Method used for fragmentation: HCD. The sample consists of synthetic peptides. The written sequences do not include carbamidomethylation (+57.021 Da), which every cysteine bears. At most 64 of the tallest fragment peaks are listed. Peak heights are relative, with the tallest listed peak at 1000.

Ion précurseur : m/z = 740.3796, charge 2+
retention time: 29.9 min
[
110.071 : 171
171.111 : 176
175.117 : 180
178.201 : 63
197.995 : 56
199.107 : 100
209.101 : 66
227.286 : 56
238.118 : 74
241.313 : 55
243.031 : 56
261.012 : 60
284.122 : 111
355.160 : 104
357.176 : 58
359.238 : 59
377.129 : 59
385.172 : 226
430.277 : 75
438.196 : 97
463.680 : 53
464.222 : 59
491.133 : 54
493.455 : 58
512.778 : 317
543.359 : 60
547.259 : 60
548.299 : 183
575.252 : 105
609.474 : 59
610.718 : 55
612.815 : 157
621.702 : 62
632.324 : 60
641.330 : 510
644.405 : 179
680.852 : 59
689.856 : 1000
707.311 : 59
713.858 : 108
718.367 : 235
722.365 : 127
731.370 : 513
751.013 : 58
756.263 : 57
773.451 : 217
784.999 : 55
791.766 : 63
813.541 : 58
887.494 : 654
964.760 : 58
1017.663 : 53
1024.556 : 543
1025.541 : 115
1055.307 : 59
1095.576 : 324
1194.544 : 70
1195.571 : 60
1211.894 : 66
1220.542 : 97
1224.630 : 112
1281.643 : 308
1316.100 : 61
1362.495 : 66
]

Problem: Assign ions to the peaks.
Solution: 689.856 y13++, 887.494 y8, 1024.556 y9, 731.370 prec-H2O++, 641.330 y12++, 1095.576 y10, 512.778 y9++, 1281.643 y12, 385.172 b4, 773.451 y7, 548.299 y10++, 175.117 y1, 644.405 y6, 171.111 a2, 110.071 H immonium, 612.815 y11++, 1224.630 y11, 284.122 int. PGE, 575.252 b6-H2O, 355.160 int. PGEA, 199.107 b2, 438.196 b5-H2O, 430.277 y4, 238.118 b3-H2O, 209.101 int. AH, 543.359 y5, 632.324 y12-H2O++, 359.238 y3, 680.852 y13-H2O++, 707.311 b7, 357.176 a4

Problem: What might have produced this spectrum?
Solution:
1) TPGEAHNETLAALR (prob. 0.99)

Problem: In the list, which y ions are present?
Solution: y1, y3, y4, y5, y6, y7, y8, y9, y10, y11, y12 and y13.

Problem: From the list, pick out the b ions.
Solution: b2, b4 and b7.